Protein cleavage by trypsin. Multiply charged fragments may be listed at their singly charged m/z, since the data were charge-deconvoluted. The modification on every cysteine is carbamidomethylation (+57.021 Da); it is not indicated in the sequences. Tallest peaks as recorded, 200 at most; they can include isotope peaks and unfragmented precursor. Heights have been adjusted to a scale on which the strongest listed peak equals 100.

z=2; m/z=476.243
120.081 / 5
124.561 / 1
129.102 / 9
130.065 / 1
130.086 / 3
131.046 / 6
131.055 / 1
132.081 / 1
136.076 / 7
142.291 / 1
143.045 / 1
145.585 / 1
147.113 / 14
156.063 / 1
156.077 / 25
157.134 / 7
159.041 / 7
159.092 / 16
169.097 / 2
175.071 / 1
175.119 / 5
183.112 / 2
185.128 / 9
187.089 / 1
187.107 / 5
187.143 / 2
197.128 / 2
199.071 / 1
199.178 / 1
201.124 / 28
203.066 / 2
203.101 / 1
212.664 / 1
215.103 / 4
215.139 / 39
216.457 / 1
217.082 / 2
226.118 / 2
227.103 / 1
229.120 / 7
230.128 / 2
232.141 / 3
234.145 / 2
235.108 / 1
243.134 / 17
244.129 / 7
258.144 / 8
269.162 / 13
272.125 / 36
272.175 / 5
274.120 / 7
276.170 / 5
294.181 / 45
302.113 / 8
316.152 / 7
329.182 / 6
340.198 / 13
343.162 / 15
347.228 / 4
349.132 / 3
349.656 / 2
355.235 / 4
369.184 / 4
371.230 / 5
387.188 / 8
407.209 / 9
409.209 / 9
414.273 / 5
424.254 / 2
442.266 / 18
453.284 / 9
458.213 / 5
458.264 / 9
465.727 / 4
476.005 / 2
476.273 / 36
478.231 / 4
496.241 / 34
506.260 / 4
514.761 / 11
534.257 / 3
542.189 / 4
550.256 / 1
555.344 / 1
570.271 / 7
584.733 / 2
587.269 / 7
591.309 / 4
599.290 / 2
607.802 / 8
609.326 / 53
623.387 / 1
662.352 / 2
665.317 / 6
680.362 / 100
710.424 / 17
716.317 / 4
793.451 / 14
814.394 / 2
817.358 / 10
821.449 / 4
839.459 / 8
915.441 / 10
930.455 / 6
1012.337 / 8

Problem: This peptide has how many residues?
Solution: 8 residues long.

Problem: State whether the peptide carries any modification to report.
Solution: Yes. On the peptide: carbamylation on the N-terminus.

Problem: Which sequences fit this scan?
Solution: {"(+43.01)-DIALSDFK": "fairly high, 90%"}

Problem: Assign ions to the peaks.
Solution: 120.081 -> F immonium; 129.102 -> y_1-H2O; 130.086 -> y_1-NH3; 131.046 -> a_1; 147.113 -> y_1; 157.134 -> int. IA-CO; 159.041 -> b_1; 175.071 -> int. SD-CO; 183.112 -> int. LS-H2O; 185.128 -> int. IA; 201.124 -> int. LS; 203.066 -> int. SD; 244.129 -> a_2; 272.125 -> b_2; 276.170 -> y_2-H2O; 294.181 -> y_2; 316.152 -> int. LSD; 343.162 -> b_3; 387.188 -> int. ALSD; 409.209 -> y_3; 478.231 -> y_4-H2O; 496.241 -> y_4; 591.309 -> y_5-H2O; 609.326 -> y_5; 662.352 -> y_6-H2O; 680.362 -> y_6; 793.451 -> y_7

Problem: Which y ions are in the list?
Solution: y1, y2, y3, y4, y5, y6 and y7.